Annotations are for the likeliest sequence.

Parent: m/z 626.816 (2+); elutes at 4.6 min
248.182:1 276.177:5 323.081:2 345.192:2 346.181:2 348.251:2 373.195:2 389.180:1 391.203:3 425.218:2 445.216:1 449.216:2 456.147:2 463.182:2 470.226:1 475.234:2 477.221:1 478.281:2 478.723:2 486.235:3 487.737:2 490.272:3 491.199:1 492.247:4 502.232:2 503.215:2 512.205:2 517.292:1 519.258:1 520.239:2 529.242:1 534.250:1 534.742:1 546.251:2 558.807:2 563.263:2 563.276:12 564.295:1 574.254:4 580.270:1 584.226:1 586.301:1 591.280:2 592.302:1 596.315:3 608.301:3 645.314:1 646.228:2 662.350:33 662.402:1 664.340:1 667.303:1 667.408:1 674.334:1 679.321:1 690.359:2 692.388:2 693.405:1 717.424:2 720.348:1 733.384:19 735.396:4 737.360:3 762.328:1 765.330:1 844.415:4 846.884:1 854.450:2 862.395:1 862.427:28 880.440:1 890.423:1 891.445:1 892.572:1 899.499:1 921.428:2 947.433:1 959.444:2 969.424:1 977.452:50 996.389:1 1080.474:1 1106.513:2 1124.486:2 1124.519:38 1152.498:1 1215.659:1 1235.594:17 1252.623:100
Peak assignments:
492.247	y4
563.276	y5 +A
662.350	y6 +V
733.384	y7 +A
862.427	y8 +E
977.452	y9 +D
1124.519	y10 +F
391.203	b3 +KFD
520.239	b4 +E
591.280	b5 +A
690.359	b6 +V
890.423	b8 +AE
345.192	y3-H2O
546.251	y5-NH3
645.314	y6-NH3
844.415	y8-H2O
959.444	y9-H2O
1106.513	y10-H2O
502.232	b4-H2O
503.215	b4-NH3
574.254	b5-NH3
1252.623	precursor
463.182	int(FDEA)
Best hit: KFDEAVAETSR - very high, 99%
Chemical formula: C53H85N15O20 | Theoretical neutral mass: 1251.6095 Da | Cleavages seen: 8 of 10 | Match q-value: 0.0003 | From protein: L-lactate dehydrogenase (P84793) | Location: 301-311 | Organism: Plasmodium berghei | Order not shown by the fragments: T9-R11

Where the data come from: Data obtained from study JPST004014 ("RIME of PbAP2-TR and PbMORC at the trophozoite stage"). The sample material stems from Plasmodium berghei. Recorded for this sample: material: parasites from infected mouse whole blood; time: 12 h post infection (trophozoite stage); extract: anti-GFP chromatin immunoprecipitation (RIME). Proteolytic enzyme: trypsin.